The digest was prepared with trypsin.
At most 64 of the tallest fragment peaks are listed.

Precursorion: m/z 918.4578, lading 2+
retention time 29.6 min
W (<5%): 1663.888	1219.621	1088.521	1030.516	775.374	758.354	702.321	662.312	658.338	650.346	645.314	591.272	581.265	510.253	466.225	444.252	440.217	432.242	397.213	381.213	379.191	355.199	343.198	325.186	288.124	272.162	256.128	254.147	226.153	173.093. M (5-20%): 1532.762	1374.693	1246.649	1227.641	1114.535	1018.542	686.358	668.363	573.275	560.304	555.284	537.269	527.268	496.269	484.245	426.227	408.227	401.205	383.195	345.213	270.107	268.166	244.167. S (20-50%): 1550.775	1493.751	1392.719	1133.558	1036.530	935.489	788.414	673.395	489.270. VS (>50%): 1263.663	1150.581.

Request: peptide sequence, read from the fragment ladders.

Precursor m/z = 918.4578, charge = 2+, neutral mass = 1834.901 Da.

Reading from the C-terminal end, the y series starts at water plus a proton (19.018):
y2 244.167: +225.149 = a gap that could be K + P
y3 345.213: +101.046 = T
y4 432.242: +87.029 = S
y5 489.270: +57.028 = G
y6 560.304: +71.034 = A
y7 673.395: +113.091 = L/I
y8 788.414: +115.019 = D
y9 935.489: +147.075 = F
y10 1036.530: +101.041 = T
y11 1150.581: +114.051 = N
y12 1263.663: +113.082 = L/I
y13 1392.719: +129.056 = E
y14 1493.751: +101.032 = T
y15 1550.775: +57.024 = G
Remainder from the last y ion to MH+: 285.13 = a gap that could be E + R, or V + W

b series from the N-terminal end, starting value H+ (1.007):
b2 173.093: +172.086 = a gap that could be A + T
b4 343.198: +170.105 = a gap that could be A + V, or G + L/I
b5 444.252: +101.054 = T

Between the cleavages of b 173.093 and y 1550.775, by the precursor mass: 113.05 = L/I

Together the steps give <gap 172.086>LGTELNTFDLAGST<gap 225.149>, with each open stretch written as its mass. Any L could be I.

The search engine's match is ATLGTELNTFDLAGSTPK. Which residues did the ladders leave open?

The gap of 172.086 is AT, calculated 172.085.
The gap of 225.149 is PK, calculated 225.148.
The peptide's calculated mass is 1834.931 Da.

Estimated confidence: good, 90%
Peak labels:
y11 1150.581
y12 1263.663
y10 1036.530
y13 1392.719
y9 935.489
y15 1550.775
y11-NH3 1133.558
y8 788.414
y7 673.395
y5 489.270
y14 1493.751
y6 560.304
b6-H2O 555.284
y2 244.167
y12-NH3 1246.649
y13-H2O 1374.693
y15-H2O 1532.762
b7-H2O 668.363
b5-H2O 426.227
b3-H2O 268.166
y3 345.213
internal-LGTE 401.205
y10-NH3 2+ 510.253
b4 343.198
internal-TLG 272.162
b4-H2O 325.186
b2 173.093
y4 432.242
b10-H2O 1030.516
b5 444.252